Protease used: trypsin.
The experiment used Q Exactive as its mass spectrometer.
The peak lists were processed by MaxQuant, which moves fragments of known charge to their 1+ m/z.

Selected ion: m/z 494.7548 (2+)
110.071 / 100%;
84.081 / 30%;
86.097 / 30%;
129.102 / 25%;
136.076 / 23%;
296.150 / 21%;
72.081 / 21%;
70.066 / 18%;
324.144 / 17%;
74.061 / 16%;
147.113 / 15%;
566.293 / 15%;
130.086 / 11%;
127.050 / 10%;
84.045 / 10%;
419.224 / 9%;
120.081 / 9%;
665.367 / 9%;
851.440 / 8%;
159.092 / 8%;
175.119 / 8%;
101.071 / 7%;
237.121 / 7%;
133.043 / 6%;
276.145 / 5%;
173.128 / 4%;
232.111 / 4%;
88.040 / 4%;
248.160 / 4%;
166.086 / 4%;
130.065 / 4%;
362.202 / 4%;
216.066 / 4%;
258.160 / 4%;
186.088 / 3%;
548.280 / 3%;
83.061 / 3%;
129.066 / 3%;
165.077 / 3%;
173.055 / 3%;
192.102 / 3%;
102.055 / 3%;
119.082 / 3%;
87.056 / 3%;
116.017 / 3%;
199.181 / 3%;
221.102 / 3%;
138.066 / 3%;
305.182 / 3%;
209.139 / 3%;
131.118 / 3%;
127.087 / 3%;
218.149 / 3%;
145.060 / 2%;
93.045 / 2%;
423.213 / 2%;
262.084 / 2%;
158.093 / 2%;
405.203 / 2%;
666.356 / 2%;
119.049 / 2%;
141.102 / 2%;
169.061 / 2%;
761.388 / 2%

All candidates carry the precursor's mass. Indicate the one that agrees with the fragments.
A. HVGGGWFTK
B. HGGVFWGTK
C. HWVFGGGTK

C fits best. The counts of b and y ions that match are 3 for A, 4 for B and 10 for C.

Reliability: confident
Ion assignments:
147.113,y_1
248.160,y_2
305.182,y_3
362.202,y_4
419.224,y_5
566.293,y_6
665.367,y_7
851.440,y_8
324.144,b_2
423.213,b_3
129.102,y_1-H2O
130.086,y_1-NH3
548.280,y_6-H2O
405.203,b_3-H2O
296.150,a_2
72.081,Imm-V
74.061,Imm-T
84.081,Imm-K-NH3
110.071,Imm-H
120.081,Imm-F
159.092,Imm-W